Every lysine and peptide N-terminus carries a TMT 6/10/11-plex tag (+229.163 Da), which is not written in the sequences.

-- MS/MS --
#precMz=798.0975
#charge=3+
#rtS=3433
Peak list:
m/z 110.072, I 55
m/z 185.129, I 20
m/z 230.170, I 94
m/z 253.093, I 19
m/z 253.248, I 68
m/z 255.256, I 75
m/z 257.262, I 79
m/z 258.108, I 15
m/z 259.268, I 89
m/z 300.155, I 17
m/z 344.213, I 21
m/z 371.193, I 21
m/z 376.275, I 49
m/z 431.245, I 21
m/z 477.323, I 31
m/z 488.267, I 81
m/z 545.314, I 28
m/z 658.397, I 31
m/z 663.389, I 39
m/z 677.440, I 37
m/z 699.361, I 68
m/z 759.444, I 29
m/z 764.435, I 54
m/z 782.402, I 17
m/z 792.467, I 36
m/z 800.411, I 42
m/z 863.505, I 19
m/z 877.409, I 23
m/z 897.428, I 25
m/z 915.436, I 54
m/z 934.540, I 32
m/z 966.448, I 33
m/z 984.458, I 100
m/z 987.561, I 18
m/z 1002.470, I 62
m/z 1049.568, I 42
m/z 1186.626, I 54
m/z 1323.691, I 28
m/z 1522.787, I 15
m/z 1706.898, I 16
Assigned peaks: y1 376.275, y2 477.323, y4 677.440, y5 792.467, b3 545.314, b4 658.397, b5 759.444, b7 987.561, H immonium 110.072, intact tag 230.170
Match: ESVLTLDNTNFHDTVTK [0.99]
Calculated mass: 2391.2687 Da | Explained intensity: 25% | Backbone bonds with an ion: 8 of 16 | Source protein: Protein disulfide-isomerase (KIW84_052612, A0A9D4WP68) | Location: 31-47 | Taxon: Pisum sativum | Measured neutral mass: 2391.271 Da | Residues whose order the peaks leave open: E1-V3, L6-D7, N8-H12, T14-V15
Further peaks fit a co-eluting peptide: NSGPNTDSLADALAIAQHHDAVTGTEK [z=4] - b2 431.245, b3 488.267, y4 663.389, b5 699.361, y5 764.435, b6 800.411, y6 863.505, b7 915.436, y7 934.540, b8 1002.470, y8 1049.568, y9 1186.626, y10 1323.691, y12 1522.787, y14 1706.898

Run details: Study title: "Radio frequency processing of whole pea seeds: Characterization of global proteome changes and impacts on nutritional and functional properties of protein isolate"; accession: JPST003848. Organism: Lathyrus oleraceus subsp. oleraceus. Proteins were digested with trypsin. Run on Q Exactive.